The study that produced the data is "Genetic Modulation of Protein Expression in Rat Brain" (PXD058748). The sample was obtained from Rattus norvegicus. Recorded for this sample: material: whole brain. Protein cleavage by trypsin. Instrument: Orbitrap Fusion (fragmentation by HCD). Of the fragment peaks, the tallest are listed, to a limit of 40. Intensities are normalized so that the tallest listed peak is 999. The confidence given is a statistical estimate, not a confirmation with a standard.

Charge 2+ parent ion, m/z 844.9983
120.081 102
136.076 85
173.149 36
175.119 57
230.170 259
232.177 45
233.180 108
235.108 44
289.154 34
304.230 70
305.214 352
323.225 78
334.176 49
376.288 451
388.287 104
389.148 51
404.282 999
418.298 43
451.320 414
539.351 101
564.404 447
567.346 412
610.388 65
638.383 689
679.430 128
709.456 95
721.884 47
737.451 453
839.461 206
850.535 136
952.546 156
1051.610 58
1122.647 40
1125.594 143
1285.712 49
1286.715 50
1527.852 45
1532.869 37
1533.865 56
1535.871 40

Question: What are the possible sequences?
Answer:
* [+304.2071]-VYAVIC[+57.0215]DLK[+304.2071]	0.99

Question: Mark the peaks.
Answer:
451.320	y1
564.404	y2
679.430	y3
839.461	y4
952.546	y5
1051.610	y6
1122.647	y7
1285.712	y8
404.282	b1
567.346	b2
638.383	b3
737.451	b4
850.535	b5
1125.594	b7
376.288	a1
539.351	a2
610.388	a3
709.456	a4
235.108	int YA
334.176	int YAV
389.148	int IC[+57.0215]D
136.076	imm. Y
305.214	tag ion
1286.715	y8 M+1

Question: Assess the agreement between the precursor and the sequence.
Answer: theoretical_mz=844.9987; error=-0.5 ppm.